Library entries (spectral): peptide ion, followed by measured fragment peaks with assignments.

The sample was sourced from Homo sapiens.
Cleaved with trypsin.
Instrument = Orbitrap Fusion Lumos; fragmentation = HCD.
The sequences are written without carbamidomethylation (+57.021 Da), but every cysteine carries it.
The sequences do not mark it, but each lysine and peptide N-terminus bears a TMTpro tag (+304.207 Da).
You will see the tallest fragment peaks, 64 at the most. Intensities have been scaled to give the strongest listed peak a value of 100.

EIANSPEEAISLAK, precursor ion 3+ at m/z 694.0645
149.457	6	?
149.467	7	?
149.472	6	?
149.477	6	?
149.482	8	?
149.486	7	?
149.491	12	?
149.497	8	?
149.501	12	?
149.506	10	?
149.511	12	?
149.516	22	?
149.521	21	?
149.526	39	?
149.531	30	?
149.536	53	?
149.542	100	?
149.547	78	?
149.552	31	?
149.557	40	?
149.563	30	?
149.567	21	?
149.573	20	?
149.577	9	?
149.582	14	?
149.587	9	?
149.592	11	?
149.597	9	?
149.602	7	?
149.607	9	?
149.617	7	?
149.627	7	?
178.408	58	?
227.102	20	?
230.170	8	?
356.145	40	internal-PEE
401.225	8	?
410.231	7	?
427.182	12	internal-PEEA
434.257	12	b1
436.247	6	?
443.177	7	internal-SPEE
451.321	45	y1
514.770	6	?
522.358	66	y2
547.342	13	b2
578.794	7	?
579.293	8	?
579.792	9	?
618.379	20	b3
635.442	17	y3
722.474	37	y4
732.422	25	b4
776.457	7	?
801.443	13	b5-H2O
819.454	65	b5
836.561	7	?
1045.550	8	b7
1046.551	8	b7 M+1
1175.595	9	?
1227.735	6	?
1232.752	7	?
1245.629	6	b9
1246.632	12	?
Conf.: confident, 99%

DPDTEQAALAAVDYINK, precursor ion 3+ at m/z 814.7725
120.081	8	?
136.076	6	immonium Y
178.405	26	?
178.412	24	?
185.128	4	?
200.103	5	?
240.098	5	?
256.165	6	internal-AAL
258.108	6	?
286.139	4	internal-AVD
305.214	8	cleaved tag
318.145	4	?
328.150	4	?
358.182	6	?
359.156	4	internal-TEQ
367.188	5	?
372.235	5	?
388.288	7	?
407.753	7	?
420.242	19	b1
422.704	26	?
431.710	16	?
433.273	8	?
440.223	8	?
451.320	26	y1
486.734	10	?
495.739	35	?
517.783	5	?
522.252	8	?
531.257	100	?
548.337	5	y2-NH3
561.332	25	?
565.363	56	y2
566.776	60	?
622.385	5	?
623.318	15	?
632.321	18	b3
644.394	6	?
658.836	9	?
678.448	25	y3
715.359	5	b4-H2O
733.370	20	b4
743.462	5	?
750.400	16	?
785.448	4	?
841.510	17	y4
862.411	21	b5
887.490	10	?
927.584	6	?
956.537	26	y5
977.525	4	?
987.507	4	?
990.470	10	b6
1034.558	6	?
1048.563	5	?
1055.605	13	y6
1061.507	11	b7
1126.643	10	y7
1132.543	20	b8
1197.679	6	y8
1245.629	6	b9
1252.653	12	?
1351.720	5	?
1668.858	9	?
Conf.: confident, 99%

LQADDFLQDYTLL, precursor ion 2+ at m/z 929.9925
120.081	23	immonium F
136.076	10	immonium Y
149.449	5	?
149.459	6	?
149.464	5	?
149.469	6	?
149.474	6	?
149.478	6	?
149.483	9	?
149.488	6	?
149.493	11	?
149.498	8	?
149.503	11	?
149.508	10	?
149.512	14	?
149.517	21	?
149.522	22	?
149.527	38	?
149.532	27	?
149.537	57	?
149.542	100	?
149.548	66	?
149.553	28	?
149.558	40	?
149.563	25	?
149.568	22	?
149.573	16	?
149.577	9	?
149.582	12	?
149.587	8	?
149.592	12	?
149.597	7	?
149.602	9	?
149.607	7	?
149.611	6	?
149.616	7	?
149.621	5	?
149.626	7	?
149.636	6	?
149.660	5	?
178.401	7	?
178.404	14	?
178.411	26	?
178.416	8	?
187.144	8	?
215.139	5	?
244.093	9	?
245.186	5	y2
251.103	6	?
357.177	5	?
362.134	5	?
418.299	11	b1
424.228	5	?
546.357	14	b2
617.395	5	b3
732.421	6	b4
847.448	42	b5
967.523	4	?
994.516	42	b6
1107.600	21	b7
1108.602	25	b7 M+1
1236.661	8	?
1350.684	7	b9
1351.687	9	b9 M+1
Conf.: confident, 99%

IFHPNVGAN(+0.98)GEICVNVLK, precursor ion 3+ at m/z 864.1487
110.071	8	immonium H
159.092	4	?
178.403	5	?
178.409	100	?
212.103	9	internal-PN
230.170	9	?
305.214	11	cleaved tag
311.171	6	internal-PNV
323.225	4	?
374.149	6	internal-CVN
388.288	6	?
418.298	20	b1
443.267	7	?
451.320	61	y1
457.264	26	b5++
492.801	12	?
506.798	10	b6++
535.309	17	b7++
554.258	5	internal-PNVGAN(+0.98)
564.404	50	y2
565.367	22	b2
570.827	13	b8++
579.378	8	?
628.341	12	b9++
628.842	15	b9++ M+1
656.852	4	b10++
657.353	9	?
663.472	13	y3
674.430	19	a3
702.425	53	b3
707.375	9	?
712.862	5	b11-NH3++
721.373	21	b11++
721.874	28	b11++ M+1
740.320	4	?
764.374	10	?
765.377	60	?
777.514	31	y4
777.915	6	b12++
778.417	8	b12++ M+1
812.425	10	?
836.448	5	?
844.434	7	?
848.220	4	?
857.930	9	b13++
858.432	11	b13++ M+1
876.583	12	y5
964.485	4	b15++
964.986	10	?
1012.588	6	b6
1033.887	6	?
1036.613	18	y6
1048.592	5	?
1070.615	4	?
1140.646	7	b8
1149.694	4	y7
1255.671	5	b9
1335.760	4	y9
1336.759	6	y9 M+1
1441.733	5	b11
1451.787	5	?
1554.828	4	b12
1579.848	4	?
1822.210	6	?
Conf.: confident, 99%

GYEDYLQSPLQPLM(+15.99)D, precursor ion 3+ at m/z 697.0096
110.071	3	?
120.081	30	?
136.076	35	immonium Y
169.133	3	?
178.400	3	?
178.403	9	?
178.409	100	?
183.149	12	?
199.071	4	?
211.144	11	?
217.082	11	y2-CH4SO
228.170	3	?
230.170	7	?
242.150	4	?
281.080	20	y2
298.176	3	internal-SPL
305.214	7	cleaved tag
323.225	6	?
332.204	10	?
334.140	3	?
339.203	17	internal-PLQ
358.179	12	internal-PLM(+15.99)
394.164	5	y3
399.676	5	?
408.224	3	?
418.298	3	?
426.235	8	internal-LQSP
427.219	9	y4-CH4SO
451.320	22	?
481.767	3	?
491.217	30	y4
525.300	9	b2
546.358	3	?
550.389	4	?
566.347	8	?
630.808	3	?
646.847	6	?
654.343	7	b3
659.442	3	?
663.400	25	?
731.923	3	?
734.348	3	?
768.367	4	?
769.370	69	b4
781.458	4	?
798.345	12	?
829.412	3	y7
843.562	3	?
865.474	11	?
881.413	3	?
904.439	9	a5
932.433	56	b5
945.413	8	?
1017.521	3	a6
1045.517	22	b6
1173.576	9	b7
1231.810	3	?
1232.806	4	?
1235.817	3	?
1236.822	5	?
1237.825	5	?
1242.600	3	b8-H2O
1260.608	4	b8
1821.216	4	?
Conf.: confident, 99%